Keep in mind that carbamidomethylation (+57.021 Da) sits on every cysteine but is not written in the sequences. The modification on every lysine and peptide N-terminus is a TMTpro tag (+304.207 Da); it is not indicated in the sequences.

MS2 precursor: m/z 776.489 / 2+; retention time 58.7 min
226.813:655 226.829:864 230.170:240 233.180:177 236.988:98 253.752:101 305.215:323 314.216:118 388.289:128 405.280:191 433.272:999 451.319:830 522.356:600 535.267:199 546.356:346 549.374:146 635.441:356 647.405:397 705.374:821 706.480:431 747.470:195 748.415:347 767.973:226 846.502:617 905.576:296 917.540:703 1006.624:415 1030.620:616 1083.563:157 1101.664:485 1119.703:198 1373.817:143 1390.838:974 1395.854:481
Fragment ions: 305.22 = cleaved tag, 405.28 = a(1), 433.27 = b(1), 451.32 = y(1), 522.36 = y(2), 546.36 = b(2), 635.44 = y(3), 647.41 = b(3), 706.48 = y(4), 767.97 = precursor-NH3(2+), 846.50 = b(5), 905.58 = y(6), 917.54 = b(6), 1006.62 = y(7), 1030.62 = b(7), 1101.66 = b(8), 1119.70 = y(8)
Peptide matches:
1) QLTQAALAK	0.99
Modified residues: only the fixed ones | Chemical formula: C57[13C]14H124N14[15N]4O19 | Calculated mass: 1550.9641 Da | Share of listed intensity explained: 58% | Bonds covered: 7 of 8 | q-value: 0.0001 | From protein: Putative DNA-binding protein (Bd2408, Q6MKI2) | Order taken from the database: Q4-A5

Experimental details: Origin (species): Bdellovibrio bacteriovorus HD100. The sample: strain: HD100 and K-12 MG1655; material: cell pellet; genotype: wild type; medium: Ca/HEPES buffer. Digestion: trypsin. Measured on Orbitrap Fusion Lumos.